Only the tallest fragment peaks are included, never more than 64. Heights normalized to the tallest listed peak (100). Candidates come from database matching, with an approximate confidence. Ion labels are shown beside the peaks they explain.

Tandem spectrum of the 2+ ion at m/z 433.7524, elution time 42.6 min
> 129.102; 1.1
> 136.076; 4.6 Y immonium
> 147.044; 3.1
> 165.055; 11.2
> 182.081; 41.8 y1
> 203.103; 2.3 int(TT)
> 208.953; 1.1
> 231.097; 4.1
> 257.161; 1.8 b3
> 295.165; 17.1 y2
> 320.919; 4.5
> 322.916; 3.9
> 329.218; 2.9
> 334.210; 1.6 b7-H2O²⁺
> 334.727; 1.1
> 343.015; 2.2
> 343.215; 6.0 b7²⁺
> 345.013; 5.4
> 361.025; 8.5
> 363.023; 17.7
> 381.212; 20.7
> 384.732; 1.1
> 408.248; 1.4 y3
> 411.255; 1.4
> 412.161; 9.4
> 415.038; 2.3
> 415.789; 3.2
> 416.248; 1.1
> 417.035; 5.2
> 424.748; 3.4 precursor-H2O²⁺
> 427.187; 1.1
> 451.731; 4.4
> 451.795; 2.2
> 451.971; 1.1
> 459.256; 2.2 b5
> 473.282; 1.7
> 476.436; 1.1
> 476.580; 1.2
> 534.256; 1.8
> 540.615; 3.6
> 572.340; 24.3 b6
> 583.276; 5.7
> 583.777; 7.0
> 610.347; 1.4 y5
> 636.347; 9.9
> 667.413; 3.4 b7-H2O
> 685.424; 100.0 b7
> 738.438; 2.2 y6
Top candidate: AGKTTILY [0.95]
PTMs: none
Chemical formula: C40H67N9O12
Matched intensity: 58%
Cleavages seen: 5 of 7
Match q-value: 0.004
Order taken from the database: A1-G2

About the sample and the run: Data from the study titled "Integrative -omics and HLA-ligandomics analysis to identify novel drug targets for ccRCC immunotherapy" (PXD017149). The analysed material came from Homo sapiens. The sample: material: kidney tumor tissue; clinical group: clear cell renal cell carcinoma. Protease: none. The instrument in this experiment was LTQ Orbitrap; ions were fragmented by CID.